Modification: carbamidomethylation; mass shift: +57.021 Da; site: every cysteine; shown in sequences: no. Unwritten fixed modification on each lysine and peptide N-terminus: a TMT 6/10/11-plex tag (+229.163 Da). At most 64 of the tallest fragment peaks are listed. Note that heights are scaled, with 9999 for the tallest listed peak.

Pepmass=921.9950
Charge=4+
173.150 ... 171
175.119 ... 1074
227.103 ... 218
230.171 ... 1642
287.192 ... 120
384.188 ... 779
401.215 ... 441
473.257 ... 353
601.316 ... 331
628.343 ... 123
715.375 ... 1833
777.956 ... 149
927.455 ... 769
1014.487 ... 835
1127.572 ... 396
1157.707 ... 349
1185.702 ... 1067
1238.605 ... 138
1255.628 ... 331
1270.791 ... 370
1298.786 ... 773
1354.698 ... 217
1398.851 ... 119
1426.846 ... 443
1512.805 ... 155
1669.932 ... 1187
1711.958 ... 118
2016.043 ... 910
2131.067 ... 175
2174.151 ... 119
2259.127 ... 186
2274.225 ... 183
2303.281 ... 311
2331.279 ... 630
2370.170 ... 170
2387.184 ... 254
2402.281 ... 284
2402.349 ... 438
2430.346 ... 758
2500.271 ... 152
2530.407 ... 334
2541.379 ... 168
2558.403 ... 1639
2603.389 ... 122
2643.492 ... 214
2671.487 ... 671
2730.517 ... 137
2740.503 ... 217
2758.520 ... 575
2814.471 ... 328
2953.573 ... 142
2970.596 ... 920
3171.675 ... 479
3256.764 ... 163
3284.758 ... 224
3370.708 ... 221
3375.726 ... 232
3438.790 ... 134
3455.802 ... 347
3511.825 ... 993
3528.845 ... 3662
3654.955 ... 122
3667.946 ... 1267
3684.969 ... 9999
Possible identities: {"GGEQINKIQQDSGCKVQISPDSGGLPER": 0.99}
Modifications: only the fixed ones
Monoisotopic mass: 3683.9510 Da
Precursor mass error: -0.0 ppm
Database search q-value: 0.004
Species: Homo sapiens
Peak annotations:
- 175.119: y1
- 227.103: internal PE
- 230.171: whole tag
- 287.192: b1
- 384.188: y3-17
- 401.215: y3
- 473.257: b3
- 601.316: b4
- 628.343: y6
- 715.375: y7
- 777.956: b10(2+)
- 927.455: y9
- 1014.487: y10
- 1127.572: y11
- 1157.707: a7
- 1185.702: b7
- 1238.605: y12-17
- 1255.628: y12
- 1270.791: a8
- 1298.786: b8
- 1354.698: y13
- 1398.851: a9
- 1426.846: b9
- 1669.932: b11
- 1711.958: y14
- 2016.043: y17
- 2131.067: y18
- 2259.127: y19
- 2303.281: a15
- 2331.279: b15
- 2370.170: y20-17
- 2387.184: y20
- 2402.349: a16
- 2430.346: b16
- 2500.271: y21
- 2530.407: a17
- 2541.379: b17-17
- 2558.403: b17
- 2643.492: a18
- 2671.487: b18
- 2730.517: a19
- 2740.503: b19-18
- 2758.520: b19
- 2953.573: b21-17
- 2970.596: b21
- 3171.675: b24
- 3256.764: a25
- 3284.758: b25
- 3684.969: prec

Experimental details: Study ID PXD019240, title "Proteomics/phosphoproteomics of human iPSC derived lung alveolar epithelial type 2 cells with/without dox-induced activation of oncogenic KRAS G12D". Species of origin: Homo sapiens. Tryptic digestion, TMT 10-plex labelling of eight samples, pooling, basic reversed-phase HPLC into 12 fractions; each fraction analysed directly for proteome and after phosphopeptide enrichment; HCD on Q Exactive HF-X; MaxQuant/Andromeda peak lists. Experimental condition: strain: iPSC line with NKX2-1 GFP and SFTPC tdTomato reporters; material: iPSC-derived alveolar epithelial type 2 cells; genotype: doxycycline-inducible KRAS G12D in AAVS1; extract: whole proteome; tmt mix: doxycycline vs vehicle. The digest was prepared with trypsin. MS used: Q Exactive HF-X. The peak lists were processed by MaxQuant, which moves fragments of known charge to their 1+ m/z.